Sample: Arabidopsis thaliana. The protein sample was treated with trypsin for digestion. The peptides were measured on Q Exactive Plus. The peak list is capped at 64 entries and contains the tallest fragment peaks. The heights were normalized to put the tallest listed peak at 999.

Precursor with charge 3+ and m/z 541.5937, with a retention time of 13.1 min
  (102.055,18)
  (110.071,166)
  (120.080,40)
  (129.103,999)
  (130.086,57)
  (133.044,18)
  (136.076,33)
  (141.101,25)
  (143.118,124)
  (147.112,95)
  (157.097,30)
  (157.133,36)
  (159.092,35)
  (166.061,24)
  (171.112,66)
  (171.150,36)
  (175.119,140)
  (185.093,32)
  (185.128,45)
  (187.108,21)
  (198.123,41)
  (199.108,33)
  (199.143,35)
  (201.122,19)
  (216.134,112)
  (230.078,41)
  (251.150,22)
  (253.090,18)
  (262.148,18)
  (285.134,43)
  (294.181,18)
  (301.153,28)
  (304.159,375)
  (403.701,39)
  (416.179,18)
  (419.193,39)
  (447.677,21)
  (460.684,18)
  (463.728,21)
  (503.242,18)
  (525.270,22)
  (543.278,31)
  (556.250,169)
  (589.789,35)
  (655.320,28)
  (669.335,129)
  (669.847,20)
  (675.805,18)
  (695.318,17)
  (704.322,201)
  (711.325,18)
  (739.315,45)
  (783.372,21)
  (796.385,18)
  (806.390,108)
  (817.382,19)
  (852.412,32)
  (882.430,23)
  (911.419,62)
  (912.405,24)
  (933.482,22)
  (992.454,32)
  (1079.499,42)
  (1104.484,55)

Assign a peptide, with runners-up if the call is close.
SKGGDVSWHIHDER [secure, 99%]

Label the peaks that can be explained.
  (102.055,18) immonium E
  (110.071,166) immonium H
  (120.080,40) unknown
  (129.103,999) unknown
  (130.086,57) unknown
  (133.044,18) unknown
  (136.076,33) unknown
  (141.101,25) unknown
  (143.118,124) unknown
  (147.112,95) unknown
  (157.097,30) unknown
  (157.133,36) unknown
  (159.092,35) immonium W
  (166.061,24) unknown
  (171.112,66) unknown
  (171.150,36) unknown
  (175.119,140) y_1
  (185.093,32) unknown
  (185.128,45) unknown
  (187.108,21) internal VS
  (198.123,41) b_2-H2O
  (199.108,33) b_2-NH3
  (199.143,35) unknown
  (201.122,19) unknown
  (216.134,112) b_2
  (230.078,41) internal GGD
  (251.150,22) internal HI
  (253.090,18) unknown
  (262.148,18) unknown
  (285.134,43) unknown
  (294.181,18) unknown
  (301.153,28) unknown
  (304.159,375) y_2
  (403.701,39) y_6++
  (416.179,18) unknown
  (419.193,39) y_3
  (447.677,21) unknown
  (460.684,18) unknown
  (463.728,21) unknown
  (503.242,18) unknown
  (525.270,22) b_10-H2O++
  (543.278,31) unknown
  (556.250,169) y_4
  (589.789,35) y_9++
  (655.320,28) unknown
  (669.335,129) y_5
  (669.847,20) unknown
  (675.805,18) y_11++
  (695.318,17) y_12-H2O++
  (704.322,201) y_12++
  (711.325,18) unknown
  (739.315,45) unknown
  (783.372,21) unknown
  (796.385,18) unknown
  (806.390,108) y_6
  (817.382,19) b_8
  (852.412,32) unknown
  (882.430,23) unknown
  (911.419,62) unknown
  (912.405,24) unknown
  (933.482,22) unknown
  (992.454,32) y_7
  (1079.499,42) y_8
  (1104.484,55) unknown

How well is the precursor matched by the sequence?
The mass error is -0.3 ppm, as the calculated m/z is 541.5938.

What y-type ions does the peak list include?
y1, y2, y3, y4, y5, y6, y7, y8, y9, y11 and y12.

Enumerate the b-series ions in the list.
b2 and b8.

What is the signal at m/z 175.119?
The signal at m/z 175.119 is annotated y_1: the last residue (R), charge 1+.